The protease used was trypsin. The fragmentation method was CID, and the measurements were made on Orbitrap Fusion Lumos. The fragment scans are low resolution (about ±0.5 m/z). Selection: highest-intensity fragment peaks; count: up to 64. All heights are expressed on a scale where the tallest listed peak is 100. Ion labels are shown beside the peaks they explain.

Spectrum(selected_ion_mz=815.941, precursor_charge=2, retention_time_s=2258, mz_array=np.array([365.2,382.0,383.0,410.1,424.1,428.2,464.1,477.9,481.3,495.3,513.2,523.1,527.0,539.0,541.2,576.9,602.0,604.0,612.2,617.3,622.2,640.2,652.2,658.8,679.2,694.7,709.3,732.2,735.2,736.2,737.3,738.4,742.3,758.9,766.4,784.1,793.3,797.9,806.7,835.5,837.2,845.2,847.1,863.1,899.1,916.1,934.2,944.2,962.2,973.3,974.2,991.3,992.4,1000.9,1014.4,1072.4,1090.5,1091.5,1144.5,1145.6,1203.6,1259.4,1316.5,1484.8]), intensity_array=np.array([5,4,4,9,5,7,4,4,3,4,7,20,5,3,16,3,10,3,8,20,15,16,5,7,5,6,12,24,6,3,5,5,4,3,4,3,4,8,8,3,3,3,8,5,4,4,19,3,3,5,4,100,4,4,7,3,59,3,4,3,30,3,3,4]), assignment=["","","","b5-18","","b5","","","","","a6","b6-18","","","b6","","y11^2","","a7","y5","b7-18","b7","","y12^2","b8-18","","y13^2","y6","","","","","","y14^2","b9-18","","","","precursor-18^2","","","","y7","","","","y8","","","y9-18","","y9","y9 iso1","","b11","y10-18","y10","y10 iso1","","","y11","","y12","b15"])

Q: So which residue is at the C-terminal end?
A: Lysine, symbol K.

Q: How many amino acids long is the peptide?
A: The peptide is 16 residues long.

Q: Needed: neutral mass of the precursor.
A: Neutral mass = 2 × (m/z − 1.00728) = 1629.867 Da.

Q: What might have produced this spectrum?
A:
1. GGVTLLVGSDDTNVRK 99%